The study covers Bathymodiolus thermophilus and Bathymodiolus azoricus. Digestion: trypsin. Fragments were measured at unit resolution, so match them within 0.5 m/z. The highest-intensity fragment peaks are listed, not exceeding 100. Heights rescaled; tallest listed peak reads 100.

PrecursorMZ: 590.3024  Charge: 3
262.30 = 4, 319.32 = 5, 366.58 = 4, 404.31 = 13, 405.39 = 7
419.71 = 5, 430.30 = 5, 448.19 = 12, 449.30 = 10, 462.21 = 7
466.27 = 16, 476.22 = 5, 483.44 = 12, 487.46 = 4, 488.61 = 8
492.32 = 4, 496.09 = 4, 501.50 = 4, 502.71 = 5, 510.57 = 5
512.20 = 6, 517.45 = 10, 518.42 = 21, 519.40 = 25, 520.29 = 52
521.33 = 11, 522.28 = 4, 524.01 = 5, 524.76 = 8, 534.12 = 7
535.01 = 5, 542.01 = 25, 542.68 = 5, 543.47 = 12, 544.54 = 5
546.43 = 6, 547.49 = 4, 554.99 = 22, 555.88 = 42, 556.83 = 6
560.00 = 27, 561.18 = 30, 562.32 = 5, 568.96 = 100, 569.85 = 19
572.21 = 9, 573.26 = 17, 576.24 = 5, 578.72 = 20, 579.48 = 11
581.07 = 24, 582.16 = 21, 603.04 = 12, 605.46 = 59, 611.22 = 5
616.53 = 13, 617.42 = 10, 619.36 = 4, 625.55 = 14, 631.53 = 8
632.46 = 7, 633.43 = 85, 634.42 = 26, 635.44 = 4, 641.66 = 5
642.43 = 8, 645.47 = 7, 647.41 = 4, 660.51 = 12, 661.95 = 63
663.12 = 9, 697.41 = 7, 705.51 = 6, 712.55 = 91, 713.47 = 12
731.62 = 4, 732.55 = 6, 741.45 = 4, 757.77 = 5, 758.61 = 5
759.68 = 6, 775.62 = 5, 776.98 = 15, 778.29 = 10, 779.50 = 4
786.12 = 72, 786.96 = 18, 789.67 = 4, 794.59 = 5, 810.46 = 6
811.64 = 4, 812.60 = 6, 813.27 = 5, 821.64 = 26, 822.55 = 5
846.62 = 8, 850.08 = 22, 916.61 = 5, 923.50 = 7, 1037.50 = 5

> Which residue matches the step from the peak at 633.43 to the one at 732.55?
The spacing of 99.12 matches valine (V), whose residue mass is 99.07.

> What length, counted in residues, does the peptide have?
15 residues.

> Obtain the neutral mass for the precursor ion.
Taking the proton mass 1.00728 off the m/z and then multiplying by 3 gives 1767.885 Da.

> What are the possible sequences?
LYRETMENVLANTSK 0.99

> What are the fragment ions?
519.40: b8^2
520.29: y5
521.33: y5 iso1
560.00: b9-H2O^2
568.96: b9^2
625.55: b10^2
633.43: y6
634.42: y6 iso1
732.55: y7
846.62: y8
923.50: b7
1037.50: b8

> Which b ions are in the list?
b7, b8, b9 and b10.

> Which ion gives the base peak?
The peak at m/z 568.96 comes from b9^2, that is, the first 9 residues (LYRETMENV), charge 2+.